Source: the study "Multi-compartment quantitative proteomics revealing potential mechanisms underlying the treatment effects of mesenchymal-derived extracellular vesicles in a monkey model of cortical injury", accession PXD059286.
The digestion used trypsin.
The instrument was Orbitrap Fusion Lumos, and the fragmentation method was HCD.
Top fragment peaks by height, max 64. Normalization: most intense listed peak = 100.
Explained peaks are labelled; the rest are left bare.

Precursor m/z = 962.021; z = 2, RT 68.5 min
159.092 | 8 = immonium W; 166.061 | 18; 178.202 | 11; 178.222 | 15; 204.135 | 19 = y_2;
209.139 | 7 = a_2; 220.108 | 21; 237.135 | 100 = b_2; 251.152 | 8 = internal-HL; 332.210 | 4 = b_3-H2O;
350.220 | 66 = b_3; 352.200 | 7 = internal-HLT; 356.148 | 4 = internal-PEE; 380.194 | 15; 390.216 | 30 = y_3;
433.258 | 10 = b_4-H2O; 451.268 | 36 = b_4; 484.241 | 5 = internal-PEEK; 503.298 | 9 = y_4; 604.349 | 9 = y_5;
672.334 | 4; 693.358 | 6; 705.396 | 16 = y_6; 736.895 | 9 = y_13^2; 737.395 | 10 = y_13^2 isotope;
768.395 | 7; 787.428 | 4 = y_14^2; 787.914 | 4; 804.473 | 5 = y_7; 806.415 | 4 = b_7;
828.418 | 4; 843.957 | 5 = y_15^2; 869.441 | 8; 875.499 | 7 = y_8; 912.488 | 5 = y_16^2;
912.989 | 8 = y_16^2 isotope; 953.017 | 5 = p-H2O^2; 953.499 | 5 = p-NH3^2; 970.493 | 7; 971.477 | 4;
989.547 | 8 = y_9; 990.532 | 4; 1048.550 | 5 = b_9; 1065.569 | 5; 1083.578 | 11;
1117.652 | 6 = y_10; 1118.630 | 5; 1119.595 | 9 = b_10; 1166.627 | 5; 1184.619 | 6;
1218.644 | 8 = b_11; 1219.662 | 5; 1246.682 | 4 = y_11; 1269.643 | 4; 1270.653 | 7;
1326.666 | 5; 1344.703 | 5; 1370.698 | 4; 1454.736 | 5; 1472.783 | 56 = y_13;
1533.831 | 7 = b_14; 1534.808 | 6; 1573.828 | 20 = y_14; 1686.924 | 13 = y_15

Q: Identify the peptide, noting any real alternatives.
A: VHLTPEEKNAVTTLWGK (secure, 99%)